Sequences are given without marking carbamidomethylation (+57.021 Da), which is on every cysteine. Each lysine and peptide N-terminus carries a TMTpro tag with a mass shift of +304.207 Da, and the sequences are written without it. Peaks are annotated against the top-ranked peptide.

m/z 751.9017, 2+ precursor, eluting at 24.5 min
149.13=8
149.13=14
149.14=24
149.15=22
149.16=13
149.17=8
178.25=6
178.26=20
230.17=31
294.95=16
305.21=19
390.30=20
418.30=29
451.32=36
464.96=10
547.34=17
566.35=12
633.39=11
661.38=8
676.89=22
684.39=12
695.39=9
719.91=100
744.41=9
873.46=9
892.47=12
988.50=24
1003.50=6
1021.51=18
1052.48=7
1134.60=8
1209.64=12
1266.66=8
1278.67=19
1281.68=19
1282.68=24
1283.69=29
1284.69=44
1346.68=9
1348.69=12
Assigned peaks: {"451.32": "y(1) +K", "566.35": "y(2) +D", "695.39": "y(3) +E", "418.30": "b(1) +I", "547.34": "b(2) +E", "661.38": "b(3) +N", "1052.48": "b(6) +M[Oxidation]ED", "892.47": "y(5)-CH4SO", "1021.51": "y(6)-CH4SO", "873.46": "b(5)-CH4SO", "988.50": "b(6)-CH4SO", "390.30": "a(1)", "633.39": "a(3)", "719.91": "precursor-CH4SO(2+)", "305.21": "tag ion"}
Leading candidate: IENM[Oxidation]EDK (90%)
Molecular formula: C51[13C]14H109N11[15N]4O22S; Precursor mass error: -3.7 ppm; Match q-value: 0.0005; From protein: Myosin-binding protein C, cardiac-type (Mybpc3, O70468); Position in protein: 1045-1051; Species: Mus musculus

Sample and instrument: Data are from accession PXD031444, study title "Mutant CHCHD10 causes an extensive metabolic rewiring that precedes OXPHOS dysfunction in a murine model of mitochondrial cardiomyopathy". The sample analysed here came from Mus musculus. Sample conditions: material: heart. Protein cleavage by trypsin. Acquisition details: instrument Orbitrap Fusion Lumos, fragmentation HCD.